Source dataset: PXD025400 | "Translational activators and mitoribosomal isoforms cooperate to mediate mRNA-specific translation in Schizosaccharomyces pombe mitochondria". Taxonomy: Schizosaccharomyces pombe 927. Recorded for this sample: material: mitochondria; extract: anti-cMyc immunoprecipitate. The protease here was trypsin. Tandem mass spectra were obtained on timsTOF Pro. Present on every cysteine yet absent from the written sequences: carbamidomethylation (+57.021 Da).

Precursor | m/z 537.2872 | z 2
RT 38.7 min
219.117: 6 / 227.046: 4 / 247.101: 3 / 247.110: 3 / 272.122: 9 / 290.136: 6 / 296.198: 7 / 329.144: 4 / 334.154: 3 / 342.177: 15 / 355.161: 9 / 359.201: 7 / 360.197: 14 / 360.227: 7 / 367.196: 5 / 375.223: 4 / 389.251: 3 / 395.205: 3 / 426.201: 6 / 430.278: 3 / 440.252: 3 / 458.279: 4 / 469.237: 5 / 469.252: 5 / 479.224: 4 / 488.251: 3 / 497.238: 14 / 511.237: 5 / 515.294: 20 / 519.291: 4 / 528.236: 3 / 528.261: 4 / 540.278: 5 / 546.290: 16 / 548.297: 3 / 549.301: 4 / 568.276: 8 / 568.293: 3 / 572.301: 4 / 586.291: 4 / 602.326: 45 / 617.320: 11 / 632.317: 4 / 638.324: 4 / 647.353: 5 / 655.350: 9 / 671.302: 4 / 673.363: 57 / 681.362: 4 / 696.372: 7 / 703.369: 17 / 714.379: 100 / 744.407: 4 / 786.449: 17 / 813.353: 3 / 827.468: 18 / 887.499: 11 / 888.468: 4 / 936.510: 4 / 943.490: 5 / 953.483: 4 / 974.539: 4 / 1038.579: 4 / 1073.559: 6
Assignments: 219.12: a2+ | 247.11: b2+ | 296.20: b3-CH4SO+ | 329.14: int. AGEA | 355.16: int. PAGE | 360.20: b3+ | 360.23: y4+ | 426.20: int. PAGEA | 497.24: int. PAGEAA | 546.29: y6+ | 617.32: y7+ | 696.37: y8-H2O+ | 714.38: y8+ | 827.47: y9+
Matches: {"M(ox)VLPAGEAAAK": "secure, 99%"}
Elemental formula: C46H80N12O15S; Theoretical neutral mass: 1072.5587 Da; Precursor error: +1.1 ppm; Intensity explained: 37%; Bond coverage: 5 of 10; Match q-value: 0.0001; Protein match: Large ribosomal subunit protein eL6 (rpl6, P79071); Position in protein: 16-26; Measured neutral mass: 1072.560 Da; Order not shown by the fragments: M1-V2, G6-E7, A8-K11